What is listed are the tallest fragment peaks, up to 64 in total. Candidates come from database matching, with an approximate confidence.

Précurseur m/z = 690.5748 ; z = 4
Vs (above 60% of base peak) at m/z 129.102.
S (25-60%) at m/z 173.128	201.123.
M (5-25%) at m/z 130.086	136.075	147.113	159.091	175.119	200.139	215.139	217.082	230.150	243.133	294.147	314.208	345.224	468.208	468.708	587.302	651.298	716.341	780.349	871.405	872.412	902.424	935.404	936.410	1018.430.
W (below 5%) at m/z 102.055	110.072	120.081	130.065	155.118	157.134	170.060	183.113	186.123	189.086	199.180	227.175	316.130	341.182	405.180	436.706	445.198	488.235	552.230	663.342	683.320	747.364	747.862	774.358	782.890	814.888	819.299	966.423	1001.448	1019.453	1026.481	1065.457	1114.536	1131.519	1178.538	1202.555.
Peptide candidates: {"AKKDDTDDEIAKYDGKWEVEEM(+15.99)K": "very high, 99%"}
PTMs: oxidation on M22
Molecular formula: C118H183N29O45S
Protein match: Calnexin (CANX, P27824)
Protein's organism: Homo sapiens
Assigned peaks: 102.055 = imm(E) | 129.102 = y1-H2O | 130.086 = y1-NH3 | 136.075 = imm(Y) | 147.113 = y1 | 159.091 = imm(W) | 183.113 = b2-NH3 | 200.139 = b2 | 230.150 = y2-CH4SO | 294.147 = y2 | 405.180 = y3-H2O | 445.198 = b8++ | 488.235 = y4-CH4SO | 552.230 = y4 | 587.302 = y5-CH4SO | 651.298 = y5 | 716.341 = y6-CH4SO | 747.364 = b13++ | 747.862 = b13++ isotope | 774.358 = b7 | 780.349 = y6 | 782.890 = y13-CH4SO++ | 814.888 = y13++ | 902.424 = y7-CH4SO | 966.423 = y7 | 1018.430 = b9 | 1131.519 = b10 | 1202.555 = b11

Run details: Origin (species): Homo sapiens. Recorded for this sample: material: primary fibroblasts; treatment: interleukin 1-beta; extract: cytoplasmic fraction; method: Q Exactive, data-dependent, label-free. Enzyme: trypsin. Fragmentation by HCD.